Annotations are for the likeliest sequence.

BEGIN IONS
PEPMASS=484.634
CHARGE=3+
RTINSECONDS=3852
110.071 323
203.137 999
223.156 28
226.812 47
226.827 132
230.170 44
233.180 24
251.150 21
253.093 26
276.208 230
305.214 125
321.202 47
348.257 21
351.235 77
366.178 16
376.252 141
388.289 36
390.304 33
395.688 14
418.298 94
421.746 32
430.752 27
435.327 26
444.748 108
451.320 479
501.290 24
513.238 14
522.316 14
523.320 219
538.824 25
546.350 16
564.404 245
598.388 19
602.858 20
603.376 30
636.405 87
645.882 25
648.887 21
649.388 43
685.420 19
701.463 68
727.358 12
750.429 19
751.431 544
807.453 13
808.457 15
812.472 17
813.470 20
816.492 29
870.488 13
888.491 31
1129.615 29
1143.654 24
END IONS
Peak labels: 451.320 -> y1, 564.404 -> y2, 701.463 -> y3, 351.235 -> y3^2, 816.492 -> y4, 538.824 -> y6^2, 376.252 -> b1, 523.320 -> b2, 636.405 -> b3, 751.431 -> b4, 888.491 -> b5, 444.748 -> b5^2, 501.290 -> b6^2, 348.257 -> a1, 223.156 -> HL-28 internal, 251.150 -> HL internal, 253.093 -> DH internal, 366.178 -> IDH internal, 110.071 -> immonium H, 305.214 -> cleaved tag
Matches:
  [TMTpro]-AFIDHLK[TMTpro]: 0.99
Elemental formula: C56[13C]14H112N12[15N]4O16
Share of listed intensity explained: 55%
Bonds covered: 6 of 6
Source protein: Transcriptional regulator, LysR family (lysR, Q6MPF3)
Protein positions: 288-294
Species: Bdellovibrio bacteriovorus
Residues the ladder does not order: none

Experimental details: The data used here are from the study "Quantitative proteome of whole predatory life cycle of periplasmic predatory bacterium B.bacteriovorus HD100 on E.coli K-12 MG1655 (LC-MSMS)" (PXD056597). Sample: Bdellovibrio bacteriovorus HD100. Conditions of this sample: strain: HD100 and K-12 MG1655; material: cell pellet; genotype: wild type; medium: Ca/HEPES buffer. Proteins were cut into peptides with trypsin. Instrument = Orbitrap Fusion Lumos.